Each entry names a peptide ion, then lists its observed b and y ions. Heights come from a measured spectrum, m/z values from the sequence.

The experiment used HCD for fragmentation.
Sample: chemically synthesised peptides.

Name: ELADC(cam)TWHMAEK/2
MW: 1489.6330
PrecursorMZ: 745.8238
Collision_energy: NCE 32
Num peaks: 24
147.113 569 y1
243.134 899 b2
276.155 290 y2
314.171 90 b3
347.193 609 y3
429.198 100 b4
451.713 20 y7²⁺
478.233 779 y4
531.728 460 y8²⁺
589.242 370 y9²⁺
615.292 999 y5
624.760 739 y10²⁺
681.302 210 y11²⁺
690.276 30 b6
801.371 599 y6
876.356 30 b7
902.419 450 y7
1013.415 100 b8
1062.450 470 y8
1144.455 80 b9
1177.476 609 y9
1215.492 80 b10
1248.514 799 y10
1344.535 80 b11

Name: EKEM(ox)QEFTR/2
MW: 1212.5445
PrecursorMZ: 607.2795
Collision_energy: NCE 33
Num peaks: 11
175.119 406 y1
258.145 187 b2
276.167 343 y2
387.187 468 b3
423.235 562 y3
542.758 500 y8²⁺
552.278 593 y4
680.336 593 y5
827.372 500 y6
938.392 219 b7
956.414 999 y7

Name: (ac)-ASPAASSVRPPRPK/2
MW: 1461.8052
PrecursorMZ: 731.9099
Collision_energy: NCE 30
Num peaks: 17
147.113 50 y1
201.087 60 b2
244.166 140 y2
298.140 190 b3
369.177 360 b4
425.275 50 y7²⁺
440.214 240 b5
547.825 50 y10²⁺
594.372 999 y5
610.331 979 b12²⁺
631.870 460 y12²⁺
658.857 140 b13²⁺
675.386 200 y13²⁺
713.346 60 b8
869.448 619 b9
1023.606 60 y9
1094.643 50 y10

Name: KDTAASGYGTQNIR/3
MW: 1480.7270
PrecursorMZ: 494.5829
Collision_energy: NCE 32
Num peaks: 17
173.092 80 b3²⁺
175.119 230 y1
244.129 130 b2
265.656 40 y4²⁺
288.203 90 y2
316.180 40 y5²⁺
345.177 30 b3
402.246 370 y3
416.214 90 b4
487.251 160 b5
530.305 569 y4
574.283 70 b6
631.305 589 b7
688.374 999 y6
794.368 90 b8
851.437 120 y7
908.458 50 y8

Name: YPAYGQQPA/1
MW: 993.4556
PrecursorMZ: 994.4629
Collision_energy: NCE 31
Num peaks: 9
187.108 310 y2
261.123 400 b2
315.166 50 y3
332.160 999 b3
495.224 300 b4
552.245 120 b5
680.304 519 b6
808.362 549 b7
831.400 100 y8

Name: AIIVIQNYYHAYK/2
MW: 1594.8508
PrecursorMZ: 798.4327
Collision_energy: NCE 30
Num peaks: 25
147.113 90 y1
185.128 559 b2
298.213 999 b3
310.176 120 y2
381.213 150 y3
397.281 579 b4
510.365 80 b5
518.272 230 y4
543.754 60 y8²⁺
600.296 170 y9²⁺
649.830 190 y10²⁺
681.336 150 y5
706.372 210 y11²⁺
752.466 20 b7
762.914 20 y12²⁺
844.399 130 y6
915.530 20 b8
958.442 370 y7
1086.500 579 y8
1199.584 699 y9
1215.652 30 b10
1286.689 30 b11
1298.653 390 y10
1411.737 120 y11
1449.753 30 b12

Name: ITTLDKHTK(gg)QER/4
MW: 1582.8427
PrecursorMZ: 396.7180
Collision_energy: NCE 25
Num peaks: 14
215.139 80 b2
388.206 40 y5²⁺
423.562 80 y9³⁺
432.220 60 y3
456.736 70 y6²⁺
457.244 509 y10³⁺
470.584 100 b11³⁺
490.927 999 y11³⁺
520.783 160 y7²⁺
578.297 320 y8²⁺
634.839 619 y9²⁺
674.358 50 y4
685.363 140 y10²⁺
775.406 60 y5

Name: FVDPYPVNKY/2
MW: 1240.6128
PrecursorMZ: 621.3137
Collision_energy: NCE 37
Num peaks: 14
182.081 40 y1
247.144 300 b2
310.176 170 y2
310.674 50 y5²⁺
362.171 200 b3
392.205 10 y6²⁺
424.219 290 y3
440.732 10 y7²⁺
459.224 30 b4
523.287 40 y4
620.340 999 y5
783.404 130 y6
880.456 210 y7
995.483 80 y8